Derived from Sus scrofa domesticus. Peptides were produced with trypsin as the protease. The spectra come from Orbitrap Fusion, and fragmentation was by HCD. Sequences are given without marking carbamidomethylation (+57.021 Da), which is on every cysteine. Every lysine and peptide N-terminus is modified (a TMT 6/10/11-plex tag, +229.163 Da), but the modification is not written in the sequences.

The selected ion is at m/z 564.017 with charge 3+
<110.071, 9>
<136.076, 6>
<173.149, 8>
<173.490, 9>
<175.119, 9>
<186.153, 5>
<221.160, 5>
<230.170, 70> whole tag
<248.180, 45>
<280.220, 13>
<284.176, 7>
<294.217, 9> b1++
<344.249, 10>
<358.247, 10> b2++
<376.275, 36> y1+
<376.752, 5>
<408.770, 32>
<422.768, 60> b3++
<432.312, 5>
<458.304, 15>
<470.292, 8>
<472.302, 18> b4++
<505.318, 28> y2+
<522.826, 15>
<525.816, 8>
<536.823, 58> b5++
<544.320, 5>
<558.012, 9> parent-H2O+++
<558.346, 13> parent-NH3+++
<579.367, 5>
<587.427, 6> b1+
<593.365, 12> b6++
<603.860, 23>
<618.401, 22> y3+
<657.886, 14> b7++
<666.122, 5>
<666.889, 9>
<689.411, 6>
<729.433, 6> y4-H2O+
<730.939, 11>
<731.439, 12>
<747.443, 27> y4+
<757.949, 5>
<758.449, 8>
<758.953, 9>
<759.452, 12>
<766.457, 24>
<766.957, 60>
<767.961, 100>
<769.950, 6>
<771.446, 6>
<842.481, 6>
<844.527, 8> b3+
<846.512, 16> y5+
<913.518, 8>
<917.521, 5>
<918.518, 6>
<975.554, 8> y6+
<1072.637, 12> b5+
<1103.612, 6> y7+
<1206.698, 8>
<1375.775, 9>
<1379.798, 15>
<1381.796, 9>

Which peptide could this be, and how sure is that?
KQEVEIEK [confident]
Probably co-isolated: TRPPVAAGAVGLAQR (3+), giving y1+ 175.119, y5+ 544.320, y8+ 771.446, y9+ 842.481, y10+ 913.518, y13+ 1206.698